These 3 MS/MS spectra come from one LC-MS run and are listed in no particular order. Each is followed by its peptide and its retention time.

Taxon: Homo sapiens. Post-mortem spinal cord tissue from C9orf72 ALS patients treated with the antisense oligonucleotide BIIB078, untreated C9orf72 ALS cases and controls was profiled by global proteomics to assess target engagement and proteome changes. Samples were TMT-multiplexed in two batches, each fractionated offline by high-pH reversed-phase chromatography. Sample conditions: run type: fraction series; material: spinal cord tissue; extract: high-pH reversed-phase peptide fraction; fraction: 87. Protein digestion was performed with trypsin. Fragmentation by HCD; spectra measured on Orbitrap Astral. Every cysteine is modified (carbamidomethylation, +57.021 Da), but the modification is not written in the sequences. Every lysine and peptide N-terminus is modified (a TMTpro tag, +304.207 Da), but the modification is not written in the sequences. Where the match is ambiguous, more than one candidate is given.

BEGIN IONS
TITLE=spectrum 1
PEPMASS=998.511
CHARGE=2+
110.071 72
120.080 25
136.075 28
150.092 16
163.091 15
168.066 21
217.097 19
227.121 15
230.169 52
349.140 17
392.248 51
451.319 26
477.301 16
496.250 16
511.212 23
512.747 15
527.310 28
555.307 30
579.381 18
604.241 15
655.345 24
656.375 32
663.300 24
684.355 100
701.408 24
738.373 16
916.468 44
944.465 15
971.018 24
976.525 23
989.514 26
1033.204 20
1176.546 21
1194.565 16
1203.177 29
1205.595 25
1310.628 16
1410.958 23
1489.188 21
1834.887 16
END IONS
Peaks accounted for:
- 451.32: y(1)
- 701.41: y(3)
- 392.25: b(1)
- 555.31: b(2)
- 684.36: b(3)
- 944.47: b(5)
- 1194.57: b(7)
- 1176.55: b(7)-H2O
- 527.31: a(2)
- 916.47: a(5)
- 989.51: parent-H2O++
- 136.08: imm Y
Ranking:
1. SYEPYYSTSYK [0.99]
Retention time: 5.3 min

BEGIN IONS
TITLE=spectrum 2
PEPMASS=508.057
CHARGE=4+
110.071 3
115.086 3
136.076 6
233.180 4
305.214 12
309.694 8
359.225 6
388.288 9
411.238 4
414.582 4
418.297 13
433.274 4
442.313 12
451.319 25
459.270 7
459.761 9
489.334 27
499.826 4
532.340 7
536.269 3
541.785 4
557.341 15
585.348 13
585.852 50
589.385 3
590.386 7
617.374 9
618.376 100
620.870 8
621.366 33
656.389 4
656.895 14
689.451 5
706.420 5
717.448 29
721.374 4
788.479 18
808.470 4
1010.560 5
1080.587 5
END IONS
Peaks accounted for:
- 451.32: y(1)
- 442.31: y(2)++
- 499.83: y(3)++
- 557.34: y(4)++
- 585.85: y(5)++
- 621.37: y(6)++
- 414.58: y(6)+++
- 656.90: y(7)++
- 706.42: y(8)++
- 418.30: b(1)
- 489.33: b(2)
- 618.38: b(3)
- 717.45: b(4)
- 788.48: b(5)
- 590.39: a(3)
- 689.45: a(4)
- 305.21: cleaved tag
Ranking:
1. LAEVAAGDDKK [0.99]
Retention time: 4.6 min

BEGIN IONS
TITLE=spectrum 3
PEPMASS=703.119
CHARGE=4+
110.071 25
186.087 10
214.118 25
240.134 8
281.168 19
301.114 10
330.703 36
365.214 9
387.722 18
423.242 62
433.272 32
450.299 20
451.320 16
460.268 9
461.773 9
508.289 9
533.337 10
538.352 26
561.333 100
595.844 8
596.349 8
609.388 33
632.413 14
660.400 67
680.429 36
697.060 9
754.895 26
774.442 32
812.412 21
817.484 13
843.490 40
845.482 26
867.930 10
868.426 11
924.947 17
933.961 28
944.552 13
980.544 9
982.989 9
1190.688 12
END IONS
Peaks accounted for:
- 451.32: y(1)
- 538.35: y(2)
- 609.39: y(3)
- 680.43: y(4)
- 843.49: y(5)
- 980.54: y(6)
- 365.21: y(7)+++
- 1190.69: y(8)
- 595.84: y(8)++
- 754.90: y(11)++
- 812.41: y(12)++
- 982.99: y(15)++
- 433.27: b(2)
- 561.33: b(3)
- 660.40: b(4)
- 774.44: b(5)
- 845.48: b(6)
- 944.55: b(7)
- 867.93: y(13)-NH3++
- 924.95: y(14)-NH3++
- 533.34: a(3)
- 817.48: a(6)
- 186.09: internal-NA
- 214.12: internal-VN
- 301.11: internal-QN[+0.9840]G
- 110.07: imm H
- 596.35: y(8)++ isotope
- 868.43: y(13)-NH3++ isotope
Ranking:
1. GAQVNAVNQN[+0.9840]GCTPLHYAASK [0.95]
Retention time: 5.1 min